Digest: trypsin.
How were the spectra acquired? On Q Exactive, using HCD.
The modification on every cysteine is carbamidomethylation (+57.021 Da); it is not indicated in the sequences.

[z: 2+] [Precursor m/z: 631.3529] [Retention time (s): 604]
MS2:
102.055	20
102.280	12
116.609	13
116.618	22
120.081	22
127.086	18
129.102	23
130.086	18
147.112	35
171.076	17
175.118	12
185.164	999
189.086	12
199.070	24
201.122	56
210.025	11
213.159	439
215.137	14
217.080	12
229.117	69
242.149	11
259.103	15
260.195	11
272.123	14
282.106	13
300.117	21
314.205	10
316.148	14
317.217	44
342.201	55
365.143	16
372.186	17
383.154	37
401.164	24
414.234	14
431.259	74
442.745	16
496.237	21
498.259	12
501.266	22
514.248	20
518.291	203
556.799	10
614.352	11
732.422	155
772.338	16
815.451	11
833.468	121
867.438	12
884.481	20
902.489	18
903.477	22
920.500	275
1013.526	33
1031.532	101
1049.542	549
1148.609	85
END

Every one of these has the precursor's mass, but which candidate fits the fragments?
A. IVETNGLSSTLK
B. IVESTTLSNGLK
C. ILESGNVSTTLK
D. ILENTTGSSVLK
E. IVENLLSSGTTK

B, IVESTTLSNGLK.

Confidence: 99%
Labelled peaks:
mz,ion
185.16,a2
1049.54,y10
213.16,b2
920.50,y9
518.29,y5
732.42,y7
833.47,y8
1031.53,y10-H2O
1148.61,y11
431.26,y4
229.12,internal VE
201.12,internal LS
342.20,b3
317.22,y3
147.11,y1
199.07,internal ES-H2O
129.10,y1-H2O
501.27,y5-NH3
903.48,y9-NH3
102.06,Imm-E
902.49,y9-H2O
130.09,y1-NH3
171.08,internal ST-H2O
372.19,internal LSNG
259.10,internal SNG
414.23,y4-NH3
316.15,internal VES
215.14,internal TL
189.09,internal ST
217.08,internal ES
614.35,y6-NH3
815.45,y8-H2O
260.20,y2
314.21,a3